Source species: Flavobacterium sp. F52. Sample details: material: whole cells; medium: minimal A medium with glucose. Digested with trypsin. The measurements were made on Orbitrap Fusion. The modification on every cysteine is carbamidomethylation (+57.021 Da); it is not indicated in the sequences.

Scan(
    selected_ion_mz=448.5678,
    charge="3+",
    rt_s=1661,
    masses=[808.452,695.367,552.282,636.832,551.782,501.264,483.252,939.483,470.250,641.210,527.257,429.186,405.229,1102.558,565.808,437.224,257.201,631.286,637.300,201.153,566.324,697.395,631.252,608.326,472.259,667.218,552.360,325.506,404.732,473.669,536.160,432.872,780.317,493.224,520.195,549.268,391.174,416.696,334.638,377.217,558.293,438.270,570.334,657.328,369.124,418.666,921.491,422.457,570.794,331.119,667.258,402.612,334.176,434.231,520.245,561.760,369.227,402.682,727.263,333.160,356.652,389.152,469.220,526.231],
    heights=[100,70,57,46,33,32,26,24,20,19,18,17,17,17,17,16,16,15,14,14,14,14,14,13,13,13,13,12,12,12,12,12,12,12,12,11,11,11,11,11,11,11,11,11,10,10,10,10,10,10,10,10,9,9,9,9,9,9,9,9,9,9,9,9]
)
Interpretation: AGLYMIEQYKK (fairly high, 90%)
Mods: none | Chemical formula: C62H98N14O17S | Theoretical neutral mass: 1342.6955 Da | Share of listed intensity explained: 37% | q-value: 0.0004 | Order not shown by the fragments: Y9-K11
Fragment assignments: int GLY 334.176; y6++ 404.732; y3 438.270; y7++ 470.250; int EQYK 549.268; y8++ 551.782; y4 566.324; y9++ 608.326; y10++ 636.832; y5 695.367; y6 808.452; y7-H2O 921.491; y7 939.483; y8 1102.558